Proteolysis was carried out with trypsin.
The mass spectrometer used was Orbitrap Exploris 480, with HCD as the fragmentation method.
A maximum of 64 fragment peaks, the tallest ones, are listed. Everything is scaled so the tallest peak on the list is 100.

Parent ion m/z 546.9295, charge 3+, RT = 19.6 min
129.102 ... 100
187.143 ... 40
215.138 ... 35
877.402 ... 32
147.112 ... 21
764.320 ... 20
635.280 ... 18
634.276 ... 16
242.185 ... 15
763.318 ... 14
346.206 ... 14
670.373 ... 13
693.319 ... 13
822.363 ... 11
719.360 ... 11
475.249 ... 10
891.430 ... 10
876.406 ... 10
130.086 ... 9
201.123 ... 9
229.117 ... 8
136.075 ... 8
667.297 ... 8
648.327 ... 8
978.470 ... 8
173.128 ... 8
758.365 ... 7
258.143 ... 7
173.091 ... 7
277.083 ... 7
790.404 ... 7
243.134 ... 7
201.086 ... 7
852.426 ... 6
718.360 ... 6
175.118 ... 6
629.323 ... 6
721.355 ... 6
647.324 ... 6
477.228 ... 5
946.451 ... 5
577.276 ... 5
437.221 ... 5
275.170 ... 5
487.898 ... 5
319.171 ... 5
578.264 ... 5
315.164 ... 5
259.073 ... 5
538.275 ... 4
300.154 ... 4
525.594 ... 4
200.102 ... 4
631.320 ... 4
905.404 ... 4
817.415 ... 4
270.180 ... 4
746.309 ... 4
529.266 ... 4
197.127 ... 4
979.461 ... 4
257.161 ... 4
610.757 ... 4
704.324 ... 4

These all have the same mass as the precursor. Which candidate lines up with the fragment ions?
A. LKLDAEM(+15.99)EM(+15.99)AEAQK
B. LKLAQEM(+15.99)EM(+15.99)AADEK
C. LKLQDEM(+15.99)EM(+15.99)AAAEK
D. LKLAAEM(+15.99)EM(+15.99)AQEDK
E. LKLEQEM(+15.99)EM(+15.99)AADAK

The peptide is LKLDAEM(+15.99)EM(+15.99)AEAQK (A). Matched b and y fragment ions: 10 for A, 2 for B, 2 for C, 2 for D and 3 for E.

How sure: confident, 99%
Matched peaks: 147.112: y1, 275.170: y2, 346.206: y3, 475.249: y4, 693.319: y6, 822.363: y7, 242.185: b2, 670.373: b6, 817.415: b7, 946.451: b8, 129.102: y1-H2O, 130.086: y1-NH3, 257.161: y2-H2O, 258.143: y2-NH3, 629.323: y6-CH4SO, 758.365: y7-CH4SO, 905.404: y8-CH4SO, 525.594: precursor-CH4SO+++